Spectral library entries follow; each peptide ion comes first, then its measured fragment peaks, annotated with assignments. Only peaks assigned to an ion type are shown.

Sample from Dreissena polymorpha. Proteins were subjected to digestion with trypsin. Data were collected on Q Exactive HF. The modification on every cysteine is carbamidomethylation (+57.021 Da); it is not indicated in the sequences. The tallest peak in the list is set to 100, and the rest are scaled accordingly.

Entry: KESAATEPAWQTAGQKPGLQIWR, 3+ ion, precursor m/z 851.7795
(1482.821 5) [y13]
(1428.657 4) [b14]
(1354.764 18) [y12]
(1253.705 17) [y11]
(1199.572 4) [b11]
(1182.689 26) [y10]
(1071.523 5) [b10]
(1069.573 5) [y19^2]
(997.593 16) [y8]
(918.999 25) [y16^2]
(885.427 20) [b9]
(869.501 100) [y7]
(772.446 5) [y6]
(717.344 13) [b7]
(499.300 4) [y8^2]
(483.235 7) [int(PAWQ)]
(258.144 6) [b2]
(240.134 20) [b2-18]
(227.104 4) [int(EP)]
(175.119 17) [y1]
Assignment confidence: 99%